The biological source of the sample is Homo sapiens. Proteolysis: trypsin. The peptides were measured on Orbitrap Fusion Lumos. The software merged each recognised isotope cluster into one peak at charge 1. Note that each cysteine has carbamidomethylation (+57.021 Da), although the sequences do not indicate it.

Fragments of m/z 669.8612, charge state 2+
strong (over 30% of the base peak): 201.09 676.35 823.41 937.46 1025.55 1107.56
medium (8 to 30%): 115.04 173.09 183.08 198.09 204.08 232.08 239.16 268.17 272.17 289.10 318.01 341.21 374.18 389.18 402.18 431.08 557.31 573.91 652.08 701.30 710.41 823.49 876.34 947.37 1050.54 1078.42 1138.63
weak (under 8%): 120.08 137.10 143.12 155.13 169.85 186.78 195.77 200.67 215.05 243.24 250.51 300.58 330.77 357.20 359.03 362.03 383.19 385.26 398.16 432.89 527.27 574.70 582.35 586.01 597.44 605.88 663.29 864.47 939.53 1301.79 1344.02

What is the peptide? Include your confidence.
EAISDLQQLWK[Label:13C(6)15N(2)]
Posterior probability: 99%

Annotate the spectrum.
* 155.13 = y1
* 341.21 = y2
* 582.35 = y4
* 710.41 = y5
* 823.49 = y6
* 1025.55 = y8
* 1138.63 = y9
* 201.09 = b2
* 183.08 = b2-H2O
* 383.19 = b4-H2O
* 173.09 = a2

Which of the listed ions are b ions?
b2.

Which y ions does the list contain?
y1, y2, y4, y5, y6, y8 and y9.

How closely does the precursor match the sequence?
Expected m/z 669.8608; deviation +0.6 ppm.

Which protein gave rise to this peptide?
Signal recognition particle subunit SRP72 (SRP72, O76094), residues 465 to 475.